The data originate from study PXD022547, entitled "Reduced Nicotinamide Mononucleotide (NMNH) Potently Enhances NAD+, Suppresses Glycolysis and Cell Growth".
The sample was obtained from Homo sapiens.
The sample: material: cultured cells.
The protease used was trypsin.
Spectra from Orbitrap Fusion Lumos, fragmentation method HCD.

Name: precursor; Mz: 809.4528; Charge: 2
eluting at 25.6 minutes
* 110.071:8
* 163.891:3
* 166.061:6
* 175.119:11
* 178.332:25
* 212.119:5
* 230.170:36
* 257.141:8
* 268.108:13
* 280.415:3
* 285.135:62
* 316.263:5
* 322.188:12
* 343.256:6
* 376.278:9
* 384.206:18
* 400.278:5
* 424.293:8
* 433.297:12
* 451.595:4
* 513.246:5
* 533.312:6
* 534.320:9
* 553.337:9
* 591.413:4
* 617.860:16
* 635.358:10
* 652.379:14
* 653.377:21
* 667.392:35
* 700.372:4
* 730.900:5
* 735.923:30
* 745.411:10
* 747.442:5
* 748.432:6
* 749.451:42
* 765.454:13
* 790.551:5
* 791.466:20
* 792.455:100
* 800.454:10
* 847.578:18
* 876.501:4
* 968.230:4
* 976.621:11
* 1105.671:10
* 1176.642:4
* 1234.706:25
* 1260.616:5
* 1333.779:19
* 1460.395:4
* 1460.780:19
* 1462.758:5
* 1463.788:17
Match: FHVEEEGK[+229.1629]GK[+229.1629]
Estimated confidence: 0.99
Elemental formula: C67[13C]8H118N16[15N]2O21
Monoisotopic mass: 1616.8928 Da
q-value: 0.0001
Assigned peaks:
- H immonium, 110.071
- whole tag, 230.170
- a2, 257.141
- b2, 285.135
- y1, 376.278
- b3, 384.206
- y2, 433.297
- b4, 513.246
- y6^2, 553.337
- y7^2, 617.860
- y8^2, 667.392
- y9^2, 735.923
- y3, 790.551
- prec-18^2, 800.454
- y4, 847.578
- y5, 976.621
- y6, 1105.671
- y7, 1234.706
- y8, 1333.779